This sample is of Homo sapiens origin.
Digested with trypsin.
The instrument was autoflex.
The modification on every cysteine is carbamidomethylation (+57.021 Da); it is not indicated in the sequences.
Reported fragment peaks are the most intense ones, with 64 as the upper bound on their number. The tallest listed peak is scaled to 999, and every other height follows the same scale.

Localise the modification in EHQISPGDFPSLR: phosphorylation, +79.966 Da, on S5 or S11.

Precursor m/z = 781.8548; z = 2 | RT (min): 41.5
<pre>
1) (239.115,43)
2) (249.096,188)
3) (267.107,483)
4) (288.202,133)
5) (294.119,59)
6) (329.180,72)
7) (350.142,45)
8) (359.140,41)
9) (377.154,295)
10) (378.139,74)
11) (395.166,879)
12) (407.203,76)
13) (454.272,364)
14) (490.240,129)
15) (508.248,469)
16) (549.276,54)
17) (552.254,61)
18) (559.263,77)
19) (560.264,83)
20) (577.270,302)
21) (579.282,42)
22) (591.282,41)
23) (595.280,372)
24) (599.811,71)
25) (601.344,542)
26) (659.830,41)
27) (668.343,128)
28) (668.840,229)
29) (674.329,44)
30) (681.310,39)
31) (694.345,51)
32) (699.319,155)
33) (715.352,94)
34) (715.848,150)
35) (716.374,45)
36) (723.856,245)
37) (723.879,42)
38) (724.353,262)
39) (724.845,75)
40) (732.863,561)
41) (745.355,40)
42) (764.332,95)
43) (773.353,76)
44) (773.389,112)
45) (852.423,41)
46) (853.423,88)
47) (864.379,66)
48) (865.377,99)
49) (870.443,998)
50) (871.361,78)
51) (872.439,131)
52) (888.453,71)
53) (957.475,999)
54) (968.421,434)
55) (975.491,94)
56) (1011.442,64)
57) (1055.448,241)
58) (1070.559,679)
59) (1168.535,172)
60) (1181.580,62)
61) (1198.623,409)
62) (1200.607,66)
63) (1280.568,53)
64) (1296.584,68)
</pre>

The site is S11, that is, EHQISPGDFPS[Phospho]LR. On the basis of b5 at 595.280, y5 at 699.319 and y8 at 968.421, the site that fits is S11, not S5.

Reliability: firm
What each peak is:
y9-H3PO4: 957.475
y8-H3PO4: 870.443
b3: 395.166
y10-H3PO4: 1070.559
parent-H3PO4(2+): 732.863
y5-H3PO4: 601.344
b2: 267.107
b4: 508.248
y8: 968.421
y11-H3PO4: 1198.623
b5: 595.280
y4-H3PO4: 454.272
b5-H2O: 577.270
b3-H2O: 377.154
y9: 1055.448
b2-H2O: 249.096
y10: 1168.535
y5: 699.319
y2: 288.202
b4-H2O: 490.240
y12-H3PO4(2+): 668.343
y7-H3PO4: 773.389
y7: 871.361
b3-NH3: 378.139
internal QIS: 329.180
y11-H3PO4(2+): 599.811
y11: 1296.584
b8: 864.379
b9: 1011.442
y4: 552.254
y6-H3PO4: 716.374
b6-H2O: 674.329
a2: 239.115
y5-H2O: 681.310